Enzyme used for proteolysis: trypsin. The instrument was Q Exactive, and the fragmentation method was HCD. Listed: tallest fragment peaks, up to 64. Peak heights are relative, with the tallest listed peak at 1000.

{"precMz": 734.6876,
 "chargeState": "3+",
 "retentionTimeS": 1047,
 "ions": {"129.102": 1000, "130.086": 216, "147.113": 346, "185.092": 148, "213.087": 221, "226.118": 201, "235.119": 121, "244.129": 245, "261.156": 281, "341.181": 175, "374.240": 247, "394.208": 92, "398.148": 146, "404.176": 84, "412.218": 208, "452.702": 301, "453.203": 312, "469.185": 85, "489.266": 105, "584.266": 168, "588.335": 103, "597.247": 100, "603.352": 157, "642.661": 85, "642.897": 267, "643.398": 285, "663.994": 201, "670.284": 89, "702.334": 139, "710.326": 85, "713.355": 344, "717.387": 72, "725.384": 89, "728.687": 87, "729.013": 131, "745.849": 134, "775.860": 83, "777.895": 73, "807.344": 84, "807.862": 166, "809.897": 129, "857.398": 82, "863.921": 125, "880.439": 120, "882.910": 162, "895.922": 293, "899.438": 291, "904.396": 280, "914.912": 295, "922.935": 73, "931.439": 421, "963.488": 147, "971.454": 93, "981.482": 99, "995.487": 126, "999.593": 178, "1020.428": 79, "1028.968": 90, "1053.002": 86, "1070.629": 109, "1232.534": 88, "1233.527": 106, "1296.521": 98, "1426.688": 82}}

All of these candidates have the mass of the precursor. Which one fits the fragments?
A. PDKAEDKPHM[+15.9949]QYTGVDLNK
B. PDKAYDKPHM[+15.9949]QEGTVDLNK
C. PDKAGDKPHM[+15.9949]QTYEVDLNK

C. Match counts for b and y ions: 16 for A, 16 for B and 21 for C.

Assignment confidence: 95%
Explained peaks:
y1-H2O	129.102
y1-NH3	130.086
y1	147.113
a2	185.092
b2	213.087
b5-H2O++	226.118
internal PH	235.119
y2-NH3	244.129
y2	261.156
b3	341.181
y3	374.240
b4-H2O	394.208
b4	412.218
y4	489.266
b6	584.266
y5	588.335
y17+++	663.994
y18+++	702.334
prec-CH4SO+++	713.355
prec-H2O+++	728.687
prec-NH3+++	729.013
y12++	745.849
y13-CH4SO++	777.895
b14++	807.862
y13++	809.897
b15++	857.398
y15-CH4SO++	863.921
y7	880.439
y15++	895.922
y16-CH4SO++	899.438
b16++	914.912
y16++	931.439
y17-CH4SO++	963.488
b17++	971.454
y8	981.482
y17++	995.487
y18++	1053.002
y12-CH4SO	1426.688